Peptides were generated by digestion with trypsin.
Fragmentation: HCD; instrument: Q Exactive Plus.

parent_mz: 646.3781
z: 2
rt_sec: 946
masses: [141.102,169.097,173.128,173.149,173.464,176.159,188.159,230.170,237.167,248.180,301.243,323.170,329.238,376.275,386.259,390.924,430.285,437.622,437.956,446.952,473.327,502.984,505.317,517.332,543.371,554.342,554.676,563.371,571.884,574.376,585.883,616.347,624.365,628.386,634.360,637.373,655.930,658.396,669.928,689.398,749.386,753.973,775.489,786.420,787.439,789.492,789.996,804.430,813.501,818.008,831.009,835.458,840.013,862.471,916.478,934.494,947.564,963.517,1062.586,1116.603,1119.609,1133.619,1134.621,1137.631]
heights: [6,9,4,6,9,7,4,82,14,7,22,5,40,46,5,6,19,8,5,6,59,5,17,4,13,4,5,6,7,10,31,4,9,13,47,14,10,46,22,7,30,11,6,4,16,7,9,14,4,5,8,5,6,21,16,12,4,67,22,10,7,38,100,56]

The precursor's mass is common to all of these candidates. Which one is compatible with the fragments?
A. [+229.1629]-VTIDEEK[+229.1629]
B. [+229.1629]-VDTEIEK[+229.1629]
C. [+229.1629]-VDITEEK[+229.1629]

Final answer: A, [+229.1629]-VTIDEEK[+229.1629]. b and y ions that find a matching peak: 12 for A, 6 for B and 8 for C.

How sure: firm
Peak annotations: whole tag = 230.170, a1 = 301.243, b1 = 329.238, y1 = 376.275, b2 = 430.285, y2 = 505.317, b3 = 543.371, y3-H2O = 616.347, y3 = 634.360, precursor-H2O^2 = 637.373, b4 = 658.396, y4 = 749.386, b5 = 787.439, y5 = 862.471, b6 = 916.478, y6 = 963.517